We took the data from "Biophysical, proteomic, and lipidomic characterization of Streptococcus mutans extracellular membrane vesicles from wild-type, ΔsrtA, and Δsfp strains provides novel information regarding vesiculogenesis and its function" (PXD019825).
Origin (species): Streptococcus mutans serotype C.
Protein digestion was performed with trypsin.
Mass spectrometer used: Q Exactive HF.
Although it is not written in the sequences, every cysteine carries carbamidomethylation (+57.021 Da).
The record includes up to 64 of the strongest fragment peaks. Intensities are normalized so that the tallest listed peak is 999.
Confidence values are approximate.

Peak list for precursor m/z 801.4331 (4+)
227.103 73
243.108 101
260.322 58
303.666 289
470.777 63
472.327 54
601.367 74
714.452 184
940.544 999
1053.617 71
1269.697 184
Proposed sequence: TILESFASSSLESLINQIDTLPELEALIR
Certainty: 60%
Assignments: 940.544 -> y8, 714.452 -> y6, 1269.697 -> y11, 243.108 -> int. NQ, 601.367 -> y5, 227.103 -> int. PE, 1053.617 -> y9, 470.777 -> y8^2, 472.327 -> y4